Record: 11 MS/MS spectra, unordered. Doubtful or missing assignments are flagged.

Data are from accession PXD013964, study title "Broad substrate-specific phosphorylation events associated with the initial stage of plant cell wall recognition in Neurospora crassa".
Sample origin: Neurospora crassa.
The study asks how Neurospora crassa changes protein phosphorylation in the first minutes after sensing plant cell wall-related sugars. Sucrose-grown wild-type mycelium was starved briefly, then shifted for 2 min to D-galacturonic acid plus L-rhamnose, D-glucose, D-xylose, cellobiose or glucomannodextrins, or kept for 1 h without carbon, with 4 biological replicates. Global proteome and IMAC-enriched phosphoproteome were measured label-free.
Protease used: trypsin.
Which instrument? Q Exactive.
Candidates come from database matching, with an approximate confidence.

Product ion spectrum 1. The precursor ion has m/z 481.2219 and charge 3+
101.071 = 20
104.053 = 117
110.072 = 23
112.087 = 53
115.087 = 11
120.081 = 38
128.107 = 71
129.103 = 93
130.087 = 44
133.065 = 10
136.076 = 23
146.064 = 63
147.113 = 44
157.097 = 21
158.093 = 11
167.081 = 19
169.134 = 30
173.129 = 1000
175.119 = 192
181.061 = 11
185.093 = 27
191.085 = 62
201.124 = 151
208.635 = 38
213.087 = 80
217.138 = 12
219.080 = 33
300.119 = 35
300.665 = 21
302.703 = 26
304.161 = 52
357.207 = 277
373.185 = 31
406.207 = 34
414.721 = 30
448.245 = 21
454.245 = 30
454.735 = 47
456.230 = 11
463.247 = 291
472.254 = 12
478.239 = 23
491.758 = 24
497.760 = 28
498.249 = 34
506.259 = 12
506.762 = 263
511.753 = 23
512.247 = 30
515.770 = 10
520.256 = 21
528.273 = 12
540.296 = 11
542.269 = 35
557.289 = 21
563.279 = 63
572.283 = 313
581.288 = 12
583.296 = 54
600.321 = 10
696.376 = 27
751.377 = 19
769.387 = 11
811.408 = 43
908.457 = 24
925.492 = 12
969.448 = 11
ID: SLMSPDIARS[Phospho]ER (98%)
Modified residues: phosphorylation on S10 | Calculated mass: 1440.6432 Da | Precursor error: +0.4 ppm | Bond coverage: 3 of 11 | Observed mass: 1440.644 Da
Assigned peaks:
- 104.05: immonium M
- 112.09: immonium R-NH3
- 157.10: internal SP-CO
- 158.09: y(1)-NH3
- 167.08: internal SP-H2O
- 173.13: a(2)
- 175.12: y(1)
- 185.09: internal SP
- 191.09: internal MS-CO
- 201.12: b(2)
- 213.09: internal PD
- 219.08: internal MS
- 300.12: internal SPD
- 300.67: y(5)-H3PO4²⁺
- 304.16: y(2)
- 357.21: y(6)-H3PO4²⁺
- 373.19: y(3)-H3PO4
- 414.72: y(7)-H3PO4²⁺
- 463.25: y(8)-H3PO4²⁺
- 506.76: y(9)-H3PO4²⁺
- 572.28: y(10)-H3PO4²⁺
- 600.32: y(5)-H3PO4
- 925.49: y(8)-H3PO4

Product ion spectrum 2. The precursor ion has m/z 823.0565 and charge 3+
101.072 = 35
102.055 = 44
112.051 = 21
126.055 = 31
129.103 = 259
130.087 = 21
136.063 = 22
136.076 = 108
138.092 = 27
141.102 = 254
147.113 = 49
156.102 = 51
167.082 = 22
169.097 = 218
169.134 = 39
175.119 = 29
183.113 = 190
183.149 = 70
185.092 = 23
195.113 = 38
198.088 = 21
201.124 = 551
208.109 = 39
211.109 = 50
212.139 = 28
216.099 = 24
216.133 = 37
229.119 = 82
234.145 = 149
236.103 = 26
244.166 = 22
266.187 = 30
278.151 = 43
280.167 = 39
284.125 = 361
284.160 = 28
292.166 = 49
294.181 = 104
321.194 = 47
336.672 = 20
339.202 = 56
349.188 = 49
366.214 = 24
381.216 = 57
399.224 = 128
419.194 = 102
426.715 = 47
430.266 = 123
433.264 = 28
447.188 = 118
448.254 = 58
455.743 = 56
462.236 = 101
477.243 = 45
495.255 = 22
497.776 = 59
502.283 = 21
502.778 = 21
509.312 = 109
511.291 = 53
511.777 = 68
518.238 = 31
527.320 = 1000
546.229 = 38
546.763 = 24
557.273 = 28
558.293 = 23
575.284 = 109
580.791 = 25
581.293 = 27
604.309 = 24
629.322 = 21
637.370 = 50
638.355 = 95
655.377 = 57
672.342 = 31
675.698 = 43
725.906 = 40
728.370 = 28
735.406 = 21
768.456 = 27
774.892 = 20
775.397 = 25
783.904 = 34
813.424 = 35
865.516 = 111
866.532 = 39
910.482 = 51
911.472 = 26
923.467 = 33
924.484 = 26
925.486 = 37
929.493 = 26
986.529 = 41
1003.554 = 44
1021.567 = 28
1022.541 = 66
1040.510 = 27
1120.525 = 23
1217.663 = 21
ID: EVPADYKPPT[Phospho]AVSS[Phospho]PIQPPVSK (55%) or EVPADYKPPT[Phospho]AVS[Phospho]SPIQPPVSK (30%)
Positional isomers that this scan does not fully resolve.
Observed mass: 2466.148 Da
Assigned peaks (best match):
- 101.07: immonium Q
- 102.06: a(1)
- 129.10: y(1)-H2O
- 130.09: y(1)-NH3
- 136.08: immonium Y
- 147.11: y(1)
- 201.12: a(2)
- 211.11: b(2)-H2O
- 216.13: y(2)-H2O
- 229.12: b(2)
- 234.15: y(2)
- 284.13: internal PAD
- 284.16: internal PVS
- 294.18: internal PPV
- 339.20: internal PIQ
- 381.22: internal PPVS
- 430.27: y(4)
- 433.26: y(8)²⁺
- 447.19: internal PADY
- 509.31: y(5)-H2O
- 511.29: y(10)-H3PO4²⁺
- 527.32: y(5)
- 546.23: internal PPT[Phospho]AV
- 575.28: internal PADYK
- 637.37: y(6)-H2O
- 638.36: y(6)-NH3
- 655.38: y(6)
- 768.46: y(7)
- 783.90: y(15)-H3PO4²⁺
- 865.52: y(8)
- 1021.57: y(10)-H3PO4

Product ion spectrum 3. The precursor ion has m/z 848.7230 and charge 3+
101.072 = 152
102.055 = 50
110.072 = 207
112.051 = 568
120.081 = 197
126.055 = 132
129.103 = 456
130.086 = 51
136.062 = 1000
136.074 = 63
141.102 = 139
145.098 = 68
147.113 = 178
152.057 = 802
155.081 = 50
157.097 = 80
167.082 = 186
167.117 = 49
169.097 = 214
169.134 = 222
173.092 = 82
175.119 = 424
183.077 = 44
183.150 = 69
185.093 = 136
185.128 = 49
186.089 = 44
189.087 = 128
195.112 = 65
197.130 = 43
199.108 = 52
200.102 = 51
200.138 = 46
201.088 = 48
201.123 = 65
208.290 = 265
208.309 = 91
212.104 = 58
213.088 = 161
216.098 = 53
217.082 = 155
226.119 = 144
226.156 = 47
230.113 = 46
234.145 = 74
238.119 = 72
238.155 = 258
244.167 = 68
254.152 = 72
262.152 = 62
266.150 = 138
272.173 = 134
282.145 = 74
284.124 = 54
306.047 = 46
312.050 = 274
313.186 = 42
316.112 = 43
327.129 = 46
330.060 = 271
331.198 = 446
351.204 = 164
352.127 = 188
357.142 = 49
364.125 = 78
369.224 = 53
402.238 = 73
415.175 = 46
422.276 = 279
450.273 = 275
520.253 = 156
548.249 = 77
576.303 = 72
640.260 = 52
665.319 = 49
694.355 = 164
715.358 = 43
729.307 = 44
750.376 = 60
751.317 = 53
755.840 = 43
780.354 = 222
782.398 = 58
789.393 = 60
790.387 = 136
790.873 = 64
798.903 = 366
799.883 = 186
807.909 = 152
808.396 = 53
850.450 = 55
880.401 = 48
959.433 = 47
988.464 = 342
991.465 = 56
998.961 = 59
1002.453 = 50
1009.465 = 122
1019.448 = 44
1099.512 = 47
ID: AIS[Phospho]PVPPSPSAQDTQPDAESSAPSK (90%)
Modified residues: phosphorylation on S3 | Calculated mass: 2543.1429 Da | Precursor error: +1.7 ppm | Bond coverage: 9 of 24 | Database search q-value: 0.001 | Observed mass: 2543.147 Da
Assigned peaks:
- 101.07: immonium Q
- 102.06: immonium E
- 129.10: y(1)-H2O
- 130.09: y(1)-NH3
- 147.11: y(1)
- 157.10: y(3)-H2O²⁺
- 167.12: b(2)-H2O
- 185.13: b(2)
- 234.15: y(2)
- 254.15: b(3)-H3PO4
- 313.19: y(3)-H2O
- 331.20: y(3)
- 351.20: b(4)-H3PO4
- 352.13: b(3)
- 402.24: y(4)
- 450.27: b(5)-H3PO4
- 520.25: a(5)
- 548.25: b(5)
- 576.30: y(6)
- 988.46: y(10)
- 998.96: y(20)²⁺

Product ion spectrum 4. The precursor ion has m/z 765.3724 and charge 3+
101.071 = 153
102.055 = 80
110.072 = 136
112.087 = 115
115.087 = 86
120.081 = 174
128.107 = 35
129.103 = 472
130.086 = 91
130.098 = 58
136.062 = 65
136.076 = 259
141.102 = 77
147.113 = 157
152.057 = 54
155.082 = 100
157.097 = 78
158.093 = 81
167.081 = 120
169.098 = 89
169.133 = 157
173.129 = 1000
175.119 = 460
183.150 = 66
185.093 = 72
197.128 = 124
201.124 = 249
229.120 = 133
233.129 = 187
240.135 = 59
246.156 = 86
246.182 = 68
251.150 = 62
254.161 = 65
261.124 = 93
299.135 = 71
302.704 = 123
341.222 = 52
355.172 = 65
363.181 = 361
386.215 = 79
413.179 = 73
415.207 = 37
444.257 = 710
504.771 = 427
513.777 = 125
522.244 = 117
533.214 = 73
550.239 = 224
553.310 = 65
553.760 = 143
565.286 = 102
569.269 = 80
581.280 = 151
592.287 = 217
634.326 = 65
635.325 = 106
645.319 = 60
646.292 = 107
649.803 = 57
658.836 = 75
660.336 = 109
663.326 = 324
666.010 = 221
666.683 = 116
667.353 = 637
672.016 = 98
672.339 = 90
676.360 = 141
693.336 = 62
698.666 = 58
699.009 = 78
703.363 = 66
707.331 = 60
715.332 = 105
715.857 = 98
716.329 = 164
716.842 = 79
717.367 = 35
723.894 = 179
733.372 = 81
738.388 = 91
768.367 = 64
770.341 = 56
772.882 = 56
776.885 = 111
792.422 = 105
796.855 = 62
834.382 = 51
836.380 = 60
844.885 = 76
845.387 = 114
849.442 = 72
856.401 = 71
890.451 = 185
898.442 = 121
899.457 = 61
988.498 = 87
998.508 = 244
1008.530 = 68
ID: TVPSNNHLPIDNRPNT[Phospho]PTAR (99%)
Modified residues: phosphorylation on T16 | Calculated mass: 2293.0965 Da | Precursor error: -0.5 ppm | Bond coverage: 7 of 19 | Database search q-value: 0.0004 | Observed mass: 2293.095 Da
Assigned peaks:
- 110.07: immonium H
- 112.09: immonium R-NH3
- 158.09: y(1)-NH3
- 173.13: a(2)
- 175.12: y(1)
- 201.12: b(2)
- 246.16: y(2)
- 299.14: internal PSN
- 413.18: internal PSNN
- 444.26: y(4)
- 504.77: y(9)-H3PO4²⁺
- 550.24: internal PSNNH
- 553.76: y(9)²⁺
- 663.33: internal PSNNHL
- 667.35: y(12)-H3PO4²⁺
- 698.67: y(18)³⁺
- 707.33: y(12)-H2O²⁺
- 723.89: y(13)-H3PO4²⁺
- 738.39: y(7)-H3PO4
- 772.88: y(13)²⁺
- 792.42: y(14)-H3PO4²⁺
- 849.44: y(15)-H3PO4²⁺
- 898.44: y(15)²⁺
- 998.51: y(18)-H3PO4²⁺
- 1008.53: y(9)-H3PO4

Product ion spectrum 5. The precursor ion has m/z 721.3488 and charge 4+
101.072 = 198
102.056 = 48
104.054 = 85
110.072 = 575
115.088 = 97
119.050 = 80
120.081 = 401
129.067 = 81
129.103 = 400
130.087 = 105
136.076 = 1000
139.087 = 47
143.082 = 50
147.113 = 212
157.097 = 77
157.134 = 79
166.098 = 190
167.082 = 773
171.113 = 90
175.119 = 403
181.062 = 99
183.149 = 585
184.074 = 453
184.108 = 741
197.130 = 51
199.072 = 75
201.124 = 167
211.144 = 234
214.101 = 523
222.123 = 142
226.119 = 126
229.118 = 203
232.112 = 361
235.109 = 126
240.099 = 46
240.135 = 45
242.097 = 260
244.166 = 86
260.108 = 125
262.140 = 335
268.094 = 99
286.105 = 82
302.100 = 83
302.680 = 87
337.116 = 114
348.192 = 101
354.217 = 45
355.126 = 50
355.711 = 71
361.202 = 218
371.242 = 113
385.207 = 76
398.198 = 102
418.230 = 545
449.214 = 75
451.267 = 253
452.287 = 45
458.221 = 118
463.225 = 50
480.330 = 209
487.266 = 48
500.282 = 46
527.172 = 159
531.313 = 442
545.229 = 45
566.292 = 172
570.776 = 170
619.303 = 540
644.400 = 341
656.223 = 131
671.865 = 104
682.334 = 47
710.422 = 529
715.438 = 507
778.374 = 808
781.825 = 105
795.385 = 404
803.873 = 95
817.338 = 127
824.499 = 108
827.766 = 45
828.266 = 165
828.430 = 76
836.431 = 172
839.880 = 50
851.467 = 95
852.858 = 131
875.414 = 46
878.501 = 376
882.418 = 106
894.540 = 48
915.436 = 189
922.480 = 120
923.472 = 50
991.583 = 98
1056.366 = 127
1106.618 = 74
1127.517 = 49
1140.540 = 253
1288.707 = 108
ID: QMPILRPPT[Phospho]QTGGTSPPQHPDDIYR (30%) or QMPILRPPTQTGGTS[Phospho]PPQHPDDIYR (30%) or QMPILRPPTQT[Phospho]GGTSPPQHPDDIYR (25%) or QMPILRPPTQTGGT[Phospho]SPPQHPDDIYR (5%)
Positional isomers that this scan does not fully resolve.
Observed mass: 2881.366 Da
Assigned peaks (best match):
- 101.07: a(1)
- 104.05: immonium M
- 110.07: immonium H
- 136.08: immonium Y
- 175.12: y(1)
- 232.11: a(2)
- 242.10: b(2)-H2O
- 260.11: b(2)
- 449.21: y(7)-H2O²⁺
- 451.27: y(3)
- 458.22: y(7)²⁺
- 480.33: internal PILR
- 566.29: y(4)
- 570.78: y(9)²⁺
- 619.30: y(10)²⁺
- 778.37: y(6)
- 915.44: y(7)
- 1140.54: y(9)

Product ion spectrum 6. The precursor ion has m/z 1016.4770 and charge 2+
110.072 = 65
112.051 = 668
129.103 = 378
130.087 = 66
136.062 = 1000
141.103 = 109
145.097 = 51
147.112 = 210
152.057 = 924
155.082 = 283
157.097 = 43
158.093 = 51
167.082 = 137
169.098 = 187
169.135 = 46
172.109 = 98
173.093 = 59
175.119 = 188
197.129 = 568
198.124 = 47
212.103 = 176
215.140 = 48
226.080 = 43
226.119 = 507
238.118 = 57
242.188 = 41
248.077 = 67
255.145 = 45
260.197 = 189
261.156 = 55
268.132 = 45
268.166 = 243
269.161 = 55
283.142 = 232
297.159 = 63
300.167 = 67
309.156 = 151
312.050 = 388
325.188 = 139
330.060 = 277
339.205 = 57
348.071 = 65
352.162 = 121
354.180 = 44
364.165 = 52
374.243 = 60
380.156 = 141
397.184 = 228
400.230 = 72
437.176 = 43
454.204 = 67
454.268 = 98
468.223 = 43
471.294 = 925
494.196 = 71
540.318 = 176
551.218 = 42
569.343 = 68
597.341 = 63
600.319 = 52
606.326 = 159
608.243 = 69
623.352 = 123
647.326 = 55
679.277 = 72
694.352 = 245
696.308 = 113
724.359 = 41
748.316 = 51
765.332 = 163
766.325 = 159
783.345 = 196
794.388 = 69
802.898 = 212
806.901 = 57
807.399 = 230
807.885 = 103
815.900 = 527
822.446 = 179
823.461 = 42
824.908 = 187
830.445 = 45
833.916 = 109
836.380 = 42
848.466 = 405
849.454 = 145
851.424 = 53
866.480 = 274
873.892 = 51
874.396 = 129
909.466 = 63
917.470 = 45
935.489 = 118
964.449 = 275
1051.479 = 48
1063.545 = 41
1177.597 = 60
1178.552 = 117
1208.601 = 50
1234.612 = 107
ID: LTAPGAGNGGGGASPGATS[Phospho]PNLK (85%)
Modified residues: phosphorylation on S19 | Calculated mass: 2030.9422 Da | Precursor error: -1.4 ppm | Bond coverage: 8 of 22 | Observed mass: 2030.939 Da
Assigned peaks:
- 129.10: y(1)-H2O
- 130.09: y(1)-NH3
- 147.11: y(1)
- 197.13: b(2)-H2O
- 215.14: b(2)
- 226.12: internal APG
- 242.19: y(2)-H2O
- 260.20: y(2)
- 268.17: b(3)-H2O
- 283.14: internal PGAG
- 325.19: internal PNL
- 374.24: y(3)
- 397.18: internal PGAGN
- 454.20: internal PGAGNG
- 454.27: y(4)-NH3
- 471.29: y(4)
- 540.32: y(5)-H3PO4
- 824.91: y(20)-H3PO4²⁺
- 836.38: b(11)-NH3
- 866.48: y(9)-H3PO4
- 873.89: y(20)²⁺
- 964.45: y(9)
- 1051.48: y(10)

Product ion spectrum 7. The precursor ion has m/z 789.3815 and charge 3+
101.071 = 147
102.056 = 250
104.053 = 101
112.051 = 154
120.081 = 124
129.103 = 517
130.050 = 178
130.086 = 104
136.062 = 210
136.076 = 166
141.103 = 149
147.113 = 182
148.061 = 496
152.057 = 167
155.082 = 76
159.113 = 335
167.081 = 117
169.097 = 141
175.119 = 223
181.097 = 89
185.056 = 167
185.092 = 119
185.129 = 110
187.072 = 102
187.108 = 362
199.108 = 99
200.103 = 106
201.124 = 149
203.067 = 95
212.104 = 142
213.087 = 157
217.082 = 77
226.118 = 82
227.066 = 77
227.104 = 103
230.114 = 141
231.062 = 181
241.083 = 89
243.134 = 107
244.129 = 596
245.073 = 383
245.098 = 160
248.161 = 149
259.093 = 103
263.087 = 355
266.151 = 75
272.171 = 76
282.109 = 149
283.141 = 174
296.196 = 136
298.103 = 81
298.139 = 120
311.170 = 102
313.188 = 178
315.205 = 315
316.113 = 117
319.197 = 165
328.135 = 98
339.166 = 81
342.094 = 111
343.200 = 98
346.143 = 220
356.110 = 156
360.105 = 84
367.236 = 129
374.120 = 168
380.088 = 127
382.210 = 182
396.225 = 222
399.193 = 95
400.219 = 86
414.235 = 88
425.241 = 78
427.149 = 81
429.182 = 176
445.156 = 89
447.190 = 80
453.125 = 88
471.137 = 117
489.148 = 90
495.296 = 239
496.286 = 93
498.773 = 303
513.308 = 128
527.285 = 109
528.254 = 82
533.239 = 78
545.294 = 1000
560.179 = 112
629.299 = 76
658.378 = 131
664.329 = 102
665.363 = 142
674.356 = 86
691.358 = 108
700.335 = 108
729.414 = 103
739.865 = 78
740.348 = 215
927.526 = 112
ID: SVGVPM[Oxidation]TTVTAPDS[Phospho]PTAIPEATK (90%)
Modified residues: oxidation on M6 and phosphorylation on S14 | Calculated mass: 2365.1124 Da | Precursor error: +4.3 ppm | Bond coverage: 9 of 22 | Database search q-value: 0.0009 | Observed mass: 2365.123 Da
Assigned peaks:
- 102.06: immonium E
- 104.05: immonium M
- 129.10: y(1)-H2O
- 130.09: y(1)-NH3
- 147.11: y(1)
- 159.11: a(2)
- 169.10: b(2)-H2O
- 187.11: b(2)
- 226.12: b(3)-H2O
- 244.13: b(3)
- 248.16: y(2)
- 298.14: internal PEA
- 315.21: a(4)
- 319.20: y(3)
- 328.14: internal PM[Oxidation]T-H2O
- 343.20: b(4)
- 346.14: internal PM[Oxidation]T
- 380.09: internal PDS[Phospho]
- 447.19: internal PM[Oxidation]TT
- 498.77: y(10)-H3PO4²⁺
- 527.29: y(5)-H2O
- 545.29: y(5)
- 658.38: y(6)
- 729.41: y(7)

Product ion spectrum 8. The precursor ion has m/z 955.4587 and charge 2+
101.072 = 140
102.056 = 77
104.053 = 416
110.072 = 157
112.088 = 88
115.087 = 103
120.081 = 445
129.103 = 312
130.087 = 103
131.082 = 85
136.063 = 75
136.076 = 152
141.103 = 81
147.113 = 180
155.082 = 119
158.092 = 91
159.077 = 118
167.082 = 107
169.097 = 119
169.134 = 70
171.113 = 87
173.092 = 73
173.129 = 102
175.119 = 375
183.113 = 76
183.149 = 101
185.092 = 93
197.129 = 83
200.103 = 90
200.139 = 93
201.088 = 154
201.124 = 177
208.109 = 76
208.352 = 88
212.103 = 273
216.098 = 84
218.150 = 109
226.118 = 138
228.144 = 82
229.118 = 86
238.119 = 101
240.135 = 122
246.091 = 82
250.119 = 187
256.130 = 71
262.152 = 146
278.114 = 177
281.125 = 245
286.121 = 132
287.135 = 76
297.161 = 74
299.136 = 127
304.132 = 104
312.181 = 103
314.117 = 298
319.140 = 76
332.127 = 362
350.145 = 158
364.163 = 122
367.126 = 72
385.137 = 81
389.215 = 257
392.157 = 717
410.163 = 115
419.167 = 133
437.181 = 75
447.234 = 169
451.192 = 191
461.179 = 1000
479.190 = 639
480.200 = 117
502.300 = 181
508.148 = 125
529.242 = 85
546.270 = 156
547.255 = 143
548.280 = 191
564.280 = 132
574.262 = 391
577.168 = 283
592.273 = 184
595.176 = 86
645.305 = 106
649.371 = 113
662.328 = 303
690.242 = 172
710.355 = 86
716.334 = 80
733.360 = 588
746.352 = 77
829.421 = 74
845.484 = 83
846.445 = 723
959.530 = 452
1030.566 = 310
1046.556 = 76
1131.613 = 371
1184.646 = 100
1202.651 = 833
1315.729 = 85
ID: [Acetyl]-SS[Phospho]PNSIATAILANTGQSR (90%) or [Acetyl]-S[Phospho]SPNSIATAILANTGQSR (5%)
Positional isomers that this scan does not fully resolve.
Modified residues: acetylation on the N-terminus and phosphorylation on S2 | Calculated mass: 1908.8942 Da | Precursor error: +4.5 ppm | Bond coverage: 13 of 17 | Observed mass: 1908.903 Da
Assigned peaks (best match):
- 101.07: immonium Q
- 102.06: a(1)
- 112.09: immonium R-NH3
- 158.09: y(1)-NH3
- 175.12: y(1)
- 262.15: y(2)
- 281.13: internal PNS-H2O
- 287.14: internal ANT
- 299.14: internal PNS
- 447.23: y(4)
- 508.15: b(4)
- 548.28: y(5)
- 577.17: b(5)-H2O
- 595.18: b(5)
- 649.37: y(13)-H2O²⁺
- 662.33: y(6)
- 716.33: y(7)-NH3
- 733.36: y(7)
- 829.42: y(8)-NH3
- 846.45: y(8)
- 959.53: y(9)
- 1030.57: y(10)
- 1131.61: y(11)
- 1184.65: y(12)-H2O
- 1202.65: y(12)
- 1315.73: y(13)

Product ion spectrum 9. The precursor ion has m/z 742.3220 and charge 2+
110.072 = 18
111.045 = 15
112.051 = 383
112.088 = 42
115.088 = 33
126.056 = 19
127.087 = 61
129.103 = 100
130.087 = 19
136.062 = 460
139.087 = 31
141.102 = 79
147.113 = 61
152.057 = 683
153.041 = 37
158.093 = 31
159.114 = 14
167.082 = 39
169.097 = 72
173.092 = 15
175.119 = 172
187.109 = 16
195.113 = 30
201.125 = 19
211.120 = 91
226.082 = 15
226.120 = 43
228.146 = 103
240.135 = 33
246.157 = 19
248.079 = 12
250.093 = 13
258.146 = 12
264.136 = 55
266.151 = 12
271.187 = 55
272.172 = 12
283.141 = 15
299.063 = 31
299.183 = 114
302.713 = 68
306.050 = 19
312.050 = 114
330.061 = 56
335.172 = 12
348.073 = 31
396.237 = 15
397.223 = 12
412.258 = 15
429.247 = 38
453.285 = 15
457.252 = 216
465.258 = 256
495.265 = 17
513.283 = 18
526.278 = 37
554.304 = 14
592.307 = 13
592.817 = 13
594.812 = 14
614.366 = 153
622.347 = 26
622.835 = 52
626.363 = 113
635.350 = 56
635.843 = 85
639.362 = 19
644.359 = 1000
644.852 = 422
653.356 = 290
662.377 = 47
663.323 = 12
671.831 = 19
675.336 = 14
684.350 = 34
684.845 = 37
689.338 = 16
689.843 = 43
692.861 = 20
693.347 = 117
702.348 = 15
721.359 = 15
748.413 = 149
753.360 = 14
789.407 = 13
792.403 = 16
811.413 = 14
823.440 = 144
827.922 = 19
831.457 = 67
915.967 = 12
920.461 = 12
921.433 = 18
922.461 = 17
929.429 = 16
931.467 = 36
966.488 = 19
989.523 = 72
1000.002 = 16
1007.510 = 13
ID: ARAPS[Phospho]PSLS[Phospho]PNAR (85%)
Modified residues: phosphorylation on S5 and phosphorylation on S9 | Calculated mass: 1482.6382 Da | Precursor error: -5.9 ppm | Bond coverage: 6 of 12 | Observed mass: 1482.629 Da
Assigned peaks:
- 112.09: immonium R-NH3
- 158.09: y(1)-NH3
- 175.12: y(1)
- 211.12: b(2)-NH3
- 228.15: b(2)
- 246.16: y(2)
- 271.19: a(3)
- 299.18: b(3)
- 396.24: b(4)
- 457.25: y(4)
- 465.26: b(5)-H3PO4
- 526.28: y(5)-H3PO4
- 639.36: y(6)-H3PO4
- 693.35: parent-H3PO4²⁺
- 823.44: y(8)-H3PO4
- 929.43: b(9)-H3PO4

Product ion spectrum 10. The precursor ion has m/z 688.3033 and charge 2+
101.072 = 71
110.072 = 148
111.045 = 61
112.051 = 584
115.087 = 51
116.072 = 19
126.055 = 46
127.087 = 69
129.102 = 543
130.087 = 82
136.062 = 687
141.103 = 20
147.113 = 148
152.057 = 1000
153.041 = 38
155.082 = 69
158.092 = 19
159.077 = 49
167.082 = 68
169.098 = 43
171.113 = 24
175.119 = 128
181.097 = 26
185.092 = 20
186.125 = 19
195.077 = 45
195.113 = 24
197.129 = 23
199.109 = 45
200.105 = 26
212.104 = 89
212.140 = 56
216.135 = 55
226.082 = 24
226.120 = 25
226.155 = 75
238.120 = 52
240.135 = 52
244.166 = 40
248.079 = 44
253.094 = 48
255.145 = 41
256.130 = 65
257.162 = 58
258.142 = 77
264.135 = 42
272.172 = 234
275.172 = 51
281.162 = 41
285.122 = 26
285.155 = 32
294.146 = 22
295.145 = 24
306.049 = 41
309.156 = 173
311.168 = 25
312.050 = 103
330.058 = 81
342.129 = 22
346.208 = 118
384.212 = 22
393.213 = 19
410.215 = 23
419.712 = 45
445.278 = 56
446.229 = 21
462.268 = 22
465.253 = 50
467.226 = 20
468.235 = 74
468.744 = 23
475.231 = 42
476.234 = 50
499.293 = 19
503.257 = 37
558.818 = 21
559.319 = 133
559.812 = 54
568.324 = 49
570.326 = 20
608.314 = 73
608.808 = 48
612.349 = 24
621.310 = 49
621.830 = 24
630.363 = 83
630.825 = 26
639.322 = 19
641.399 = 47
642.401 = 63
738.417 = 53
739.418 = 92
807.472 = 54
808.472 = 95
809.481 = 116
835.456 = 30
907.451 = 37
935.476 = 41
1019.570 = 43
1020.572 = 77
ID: ENSPT[Phospho]HALSSPR (55%) or ENS[Phospho]PTHALSSPR (35%)
Positional isomers that this scan does not fully resolve.
Observed mass: 1374.592 Da
Assigned peaks (best match):
- 110.07: immonium H
- 158.09: y(1)-NH3
- 175.12: y(1)
- 226.08: b(2)-H2O
- 255.15: y(2)-NH3
- 272.17: y(2)
- 384.21: y(7)²⁺
- 559.32: y(5)
- 612.35: y(6)-H2O
- 630.36: y(6)
- 639.32: parent-H3PO4²⁺

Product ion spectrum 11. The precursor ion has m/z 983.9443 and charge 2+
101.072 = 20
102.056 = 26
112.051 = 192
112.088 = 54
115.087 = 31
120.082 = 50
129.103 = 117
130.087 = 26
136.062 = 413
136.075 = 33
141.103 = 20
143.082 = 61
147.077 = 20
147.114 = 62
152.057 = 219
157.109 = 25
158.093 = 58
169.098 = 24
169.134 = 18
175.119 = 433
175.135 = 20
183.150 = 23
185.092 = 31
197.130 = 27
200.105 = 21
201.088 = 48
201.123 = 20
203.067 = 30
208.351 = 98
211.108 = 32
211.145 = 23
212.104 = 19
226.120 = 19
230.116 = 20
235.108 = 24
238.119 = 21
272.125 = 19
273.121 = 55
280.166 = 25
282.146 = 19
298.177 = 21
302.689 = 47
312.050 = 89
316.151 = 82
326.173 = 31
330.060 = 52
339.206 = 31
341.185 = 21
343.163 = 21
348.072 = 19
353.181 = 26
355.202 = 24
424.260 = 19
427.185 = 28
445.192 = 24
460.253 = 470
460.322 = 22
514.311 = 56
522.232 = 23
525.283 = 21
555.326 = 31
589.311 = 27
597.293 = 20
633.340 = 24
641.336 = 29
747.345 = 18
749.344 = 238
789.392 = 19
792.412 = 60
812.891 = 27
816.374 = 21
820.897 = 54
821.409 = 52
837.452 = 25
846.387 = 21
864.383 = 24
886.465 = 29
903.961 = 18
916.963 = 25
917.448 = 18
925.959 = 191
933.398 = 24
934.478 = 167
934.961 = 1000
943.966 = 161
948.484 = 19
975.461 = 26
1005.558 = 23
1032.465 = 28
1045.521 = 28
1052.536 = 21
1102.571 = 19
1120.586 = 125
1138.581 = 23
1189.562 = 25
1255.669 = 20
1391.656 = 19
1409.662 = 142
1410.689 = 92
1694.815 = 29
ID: [Acetyl]-SVPLQNRVS[Phospho]DSSDGIDR (99%)
Modified residues: acetylation on the N-terminus and phosphorylation on S9 | Calculated mass: 1965.8793 Da | Precursor error: -2.7 ppm | Bond coverage: 6 of 16 | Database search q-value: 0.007 | Observed mass: 1965.874 Da
Assigned peaks:
- 101.07: immonium Q
- 102.06: a(1)
- 112.09: immonium R-NH3
- 157.11: y(1)-H2O
- 158.09: y(1)-NH3
- 169.13: internal VP-CO
- 175.12: y(1)
- 183.15: internal PL-CO
- 197.13: internal VP
- 201.12: a(2)
- 203.07: internal DS
- 211.11: b(2)-H2O
- 211.15: internal PL
- 273.12: y(2)-NH3
- 298.18: a(3)
- 326.17: b(3)
- 339.21: internal PLQ
- 460.25: y(4)
- 749.34: y(7)
- 820.90: y(15)-H3PO4²⁺
- 837.45: b(7)
- 864.38: y(8)
- 933.40: y(9)-H3PO4
- 934.96: parent-H3PO4²⁺
- 1005.56: b(9)-H3PO4
- 1032.47: y(10)-H3PO4
- 1120.59: b(10)-H3PO4
- 1409.66: b(13)-H3PO4
- 1694.82: b(16)-H3PO4